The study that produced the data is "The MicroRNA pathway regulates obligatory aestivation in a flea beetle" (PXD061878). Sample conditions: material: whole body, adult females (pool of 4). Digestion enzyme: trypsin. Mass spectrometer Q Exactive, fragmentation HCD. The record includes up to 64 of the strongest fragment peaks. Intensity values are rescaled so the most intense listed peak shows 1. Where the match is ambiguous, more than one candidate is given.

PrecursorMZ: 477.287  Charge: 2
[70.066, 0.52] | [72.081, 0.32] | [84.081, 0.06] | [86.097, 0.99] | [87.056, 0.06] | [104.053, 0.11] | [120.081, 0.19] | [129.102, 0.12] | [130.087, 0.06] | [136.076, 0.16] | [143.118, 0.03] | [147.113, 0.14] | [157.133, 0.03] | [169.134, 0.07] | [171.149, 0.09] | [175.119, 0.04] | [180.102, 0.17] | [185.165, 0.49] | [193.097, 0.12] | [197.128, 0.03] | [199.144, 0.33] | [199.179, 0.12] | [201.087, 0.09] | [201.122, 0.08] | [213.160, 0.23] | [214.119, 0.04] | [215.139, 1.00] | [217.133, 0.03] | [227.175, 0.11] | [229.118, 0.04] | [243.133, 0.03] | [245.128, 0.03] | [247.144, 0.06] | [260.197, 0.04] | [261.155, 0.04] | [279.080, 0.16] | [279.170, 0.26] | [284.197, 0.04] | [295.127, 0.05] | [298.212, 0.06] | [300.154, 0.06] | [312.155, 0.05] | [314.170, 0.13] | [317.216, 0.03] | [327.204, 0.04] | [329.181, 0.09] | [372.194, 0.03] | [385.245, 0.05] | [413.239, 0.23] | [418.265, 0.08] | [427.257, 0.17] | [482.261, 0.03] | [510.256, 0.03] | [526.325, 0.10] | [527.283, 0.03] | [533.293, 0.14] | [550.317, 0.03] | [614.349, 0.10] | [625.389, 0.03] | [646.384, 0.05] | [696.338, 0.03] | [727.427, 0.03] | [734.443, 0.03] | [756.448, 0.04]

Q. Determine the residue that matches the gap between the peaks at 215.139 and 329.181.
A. The residue matching the gap of 114.042 is asparagine (N), residue mass 114.043.

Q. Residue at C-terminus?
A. V, valine.

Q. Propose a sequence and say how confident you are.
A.
1) IVAEIVNPV, probability 98%

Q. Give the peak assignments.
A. P immonium (70.066), V immonium (72.081), L/I immonium (86.097), N immonium (87.056), a2 (185.165), y2-H2O (197.128), int AE (201.087), b2 (213.160), int VN (214.119), y2 (215.139), int EI (243.133), b3 (284.197), int VAE (300.154), y3-NH3 (312.155), int AEI (314.170), int IVN (327.204), y3 (329.181), a4 (385.245), b4 (413.239), b5 (526.325), b6 (625.389)

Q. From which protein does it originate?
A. lactoylglutathione lyase (PSYICH_LOCUS5317, A0A9P0G8V7), residues 240 to 248.

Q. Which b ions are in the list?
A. b2, b3, b4, b5 and b6.

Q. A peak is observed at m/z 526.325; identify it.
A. You are looking at b5 at m/z 526.325, which corresponds to the first 5 residues (IVAEI), charge 1+.

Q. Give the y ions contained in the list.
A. y2 and y3.